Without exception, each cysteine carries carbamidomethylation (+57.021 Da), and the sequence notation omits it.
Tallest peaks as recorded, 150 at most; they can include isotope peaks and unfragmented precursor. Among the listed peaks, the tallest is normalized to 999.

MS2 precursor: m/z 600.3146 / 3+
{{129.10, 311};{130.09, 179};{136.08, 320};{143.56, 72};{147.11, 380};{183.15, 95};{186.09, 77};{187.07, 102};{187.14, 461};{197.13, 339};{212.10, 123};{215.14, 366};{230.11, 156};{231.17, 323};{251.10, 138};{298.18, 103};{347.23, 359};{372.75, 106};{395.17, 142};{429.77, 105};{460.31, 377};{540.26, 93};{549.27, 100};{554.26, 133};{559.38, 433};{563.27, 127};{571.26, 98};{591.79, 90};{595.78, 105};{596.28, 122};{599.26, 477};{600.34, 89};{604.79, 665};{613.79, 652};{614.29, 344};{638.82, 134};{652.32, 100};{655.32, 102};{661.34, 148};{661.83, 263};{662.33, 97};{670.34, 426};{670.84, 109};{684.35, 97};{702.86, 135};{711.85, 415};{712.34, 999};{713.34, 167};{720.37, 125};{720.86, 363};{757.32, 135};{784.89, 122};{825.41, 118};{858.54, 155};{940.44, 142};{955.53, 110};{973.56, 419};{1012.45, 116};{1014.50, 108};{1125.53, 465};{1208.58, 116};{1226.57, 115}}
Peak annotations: 231.17 -> y2 +IV; 757.32 -> b5; 1012.45 -> b8 +GPT; 1125.53 -> b9 +I; 563.27 -> b9(2+); 1226.57 -> b10 +T; 613.79 -> b10(2+); 670.34 -> b11(2+) +L; 720.86 -> b12(2+) +T; 784.89 -> b13(2+) +Q; 554.26 -> b9-H2O(2+); 1208.58 -> b10-H2O; 604.79 -> b10-H2O(2+); 661.83 -> b11-NH3(2+); 711.85 -> b12-H2O(2+); 712.34 -> b12-NH3(2+); 187.14 -> int TI-CO; 197.13 -> int TI-H2O; 212.10 -> int TQ-H2O; 215.14 -> int TI; 230.11 -> int TQ; 614.29 -> b10(2+) 13C; 662.33 -> b11-NH3(2+) 13C; 670.84 -> b11(2+) 13C
Putative IDs:
  FDDHK[GG]GPTITLTQIV - 99%
Modifications: a diglycine remnant of ubiquitin on K5; Chemical formula: C80H127N21O26; Calculated mass: 1797.9261 Da; Protein match: V-type proton ATPase subunit S1 (Atp6ap1, Q9R1Q9); Residues: 449-463; Order not shown by the fragments: F1-K5, G6-T8, I14-V15

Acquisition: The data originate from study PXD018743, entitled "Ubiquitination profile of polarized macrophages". The sample under study is from Mus musculus. Sample details: material: macrophages; treatment: vehicle (PBS); extract: K-ε-GG ubiquitin remnant peptide enrichment. Digestion protease: trypsin. MS2 spectra: HCD, acquired on Q Exactive.